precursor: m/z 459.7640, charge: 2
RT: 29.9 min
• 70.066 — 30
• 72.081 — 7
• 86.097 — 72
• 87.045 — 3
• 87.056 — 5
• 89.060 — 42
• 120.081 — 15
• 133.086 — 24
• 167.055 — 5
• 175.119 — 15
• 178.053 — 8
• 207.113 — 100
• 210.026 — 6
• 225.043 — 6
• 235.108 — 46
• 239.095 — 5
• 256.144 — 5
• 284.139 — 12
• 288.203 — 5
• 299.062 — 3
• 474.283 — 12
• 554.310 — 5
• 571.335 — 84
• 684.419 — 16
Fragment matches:
a2	207.11
y4	571.34
imm. L/I	86.10
b2	235.11
imm. P	70.07
y5	684.42
y1	175.12
imm. F	120.08
internal PW	284.14
y3	474.28
internal PW-CO	256.14
y4-NH3	554.31
y2	288.20
Peptide matches:
* SFLPWIR - 0.99
Explained intensity: 79% | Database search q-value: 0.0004 | Observed mass: 917.513 Da | Residues the ladder does not order: S1-F2

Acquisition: Sample from Homo sapiens. Neutrophils in RPMI with 2% AB serum stimulated 4 h; NETs released by micrococcal nuclease, captured on Strataclean beads, on-bead trypsin digestion; nanoLC C18 1 h gradient, Q Exactive HF positive DDA top-10 HCD, label-free quantification. Recorded for this sample: material: neutrophil extracellular trap proteins (nuclease-released); treatment: PMA (phorbol 12-myristate 13-acetate); dose: 50 nM; time: 4 h stimulation; medium: RPMI 1640 with 2% human AB serum. Proteins were digested with trypsin.